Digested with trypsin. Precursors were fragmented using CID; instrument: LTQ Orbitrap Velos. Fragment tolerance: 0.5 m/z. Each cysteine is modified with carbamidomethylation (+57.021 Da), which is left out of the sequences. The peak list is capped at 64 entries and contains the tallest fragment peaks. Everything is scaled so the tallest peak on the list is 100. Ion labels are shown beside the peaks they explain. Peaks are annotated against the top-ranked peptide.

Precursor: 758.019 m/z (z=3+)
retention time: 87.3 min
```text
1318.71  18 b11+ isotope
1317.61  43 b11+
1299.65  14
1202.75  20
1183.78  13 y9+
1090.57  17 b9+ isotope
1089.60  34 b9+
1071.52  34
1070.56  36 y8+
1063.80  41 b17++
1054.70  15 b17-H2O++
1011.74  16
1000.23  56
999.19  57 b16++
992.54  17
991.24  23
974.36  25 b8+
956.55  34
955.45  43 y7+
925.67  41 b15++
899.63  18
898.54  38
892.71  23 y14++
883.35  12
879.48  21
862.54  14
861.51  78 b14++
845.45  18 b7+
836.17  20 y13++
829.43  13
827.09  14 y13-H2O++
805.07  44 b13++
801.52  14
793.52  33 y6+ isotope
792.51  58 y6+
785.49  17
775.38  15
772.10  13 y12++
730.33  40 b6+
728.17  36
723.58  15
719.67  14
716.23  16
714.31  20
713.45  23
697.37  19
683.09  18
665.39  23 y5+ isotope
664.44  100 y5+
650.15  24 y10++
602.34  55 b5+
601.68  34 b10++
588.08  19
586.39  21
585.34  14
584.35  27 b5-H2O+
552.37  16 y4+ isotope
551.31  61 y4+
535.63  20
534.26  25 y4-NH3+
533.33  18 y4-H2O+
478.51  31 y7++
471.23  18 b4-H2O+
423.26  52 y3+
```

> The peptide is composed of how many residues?
18 residues.

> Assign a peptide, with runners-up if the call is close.
1) SWSQLQDEDLDYQIQFEK (0.99)

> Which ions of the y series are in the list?
y3, y4, y5, y6, y7, y8, y9, y10, y12, y13 and y14.

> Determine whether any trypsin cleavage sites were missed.
Count: 0.

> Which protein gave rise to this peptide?
P146 adhesin like-protein, p97 paralog (p146, Q5ZZM3, Mesomycoplasma hyopneumoniae), residues 1041 to 1058.

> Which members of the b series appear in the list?
b5, b6, b7, b8, b9, b10, b11, b13, b14, b15, b16 and b17.